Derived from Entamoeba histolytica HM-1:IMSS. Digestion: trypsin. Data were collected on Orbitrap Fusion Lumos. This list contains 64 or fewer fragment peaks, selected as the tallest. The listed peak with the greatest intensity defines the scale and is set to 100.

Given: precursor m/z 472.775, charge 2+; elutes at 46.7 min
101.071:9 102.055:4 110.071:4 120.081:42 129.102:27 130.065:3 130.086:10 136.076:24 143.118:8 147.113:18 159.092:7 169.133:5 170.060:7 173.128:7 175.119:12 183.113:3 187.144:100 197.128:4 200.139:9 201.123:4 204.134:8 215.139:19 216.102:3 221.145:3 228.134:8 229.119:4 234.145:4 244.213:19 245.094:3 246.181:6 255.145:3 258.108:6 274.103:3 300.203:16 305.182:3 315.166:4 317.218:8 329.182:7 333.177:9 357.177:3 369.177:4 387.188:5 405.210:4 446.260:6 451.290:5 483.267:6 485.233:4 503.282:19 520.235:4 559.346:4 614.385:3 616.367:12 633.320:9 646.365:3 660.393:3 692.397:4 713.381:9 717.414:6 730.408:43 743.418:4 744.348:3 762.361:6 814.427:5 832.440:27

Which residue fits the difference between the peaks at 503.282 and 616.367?
The gap comes to 113.085. The residue that fits is leucine or isoleucine (L/I), residue mass 113.084.

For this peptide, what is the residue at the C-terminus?
That is lysine (K).

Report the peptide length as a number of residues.
9 amino acid residues.

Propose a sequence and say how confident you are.
TLNIGEAVK, secure, 99%

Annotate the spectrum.
m/z 102.06: Imm-E
m/z 129.10: y1-H2O
m/z 130.09: y1-NH3
m/z 147.11: y1
m/z 187.14: a2
m/z 197.13: b2-H2O
m/z 200.14: int LN-CO
m/z 215.14: b2
m/z 228.13: int LN
m/z 246.18: y2
m/z 258.11: int GEA
m/z 317.22: y3
m/z 329.18: b3
m/z 357.18: int GEAV
m/z 446.26: y4
m/z 503.28: y5
m/z 616.37: y6
m/z 713.38: y7-NH3
m/z 730.41: y7

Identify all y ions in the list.
y1, y2, y3, y4, y5, y6 and y7.

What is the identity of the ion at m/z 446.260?
The peak at m/z 446.260 is assigned to y4, which represents the last 4 residues (EAVK), charge 1+.

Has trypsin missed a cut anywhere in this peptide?
None.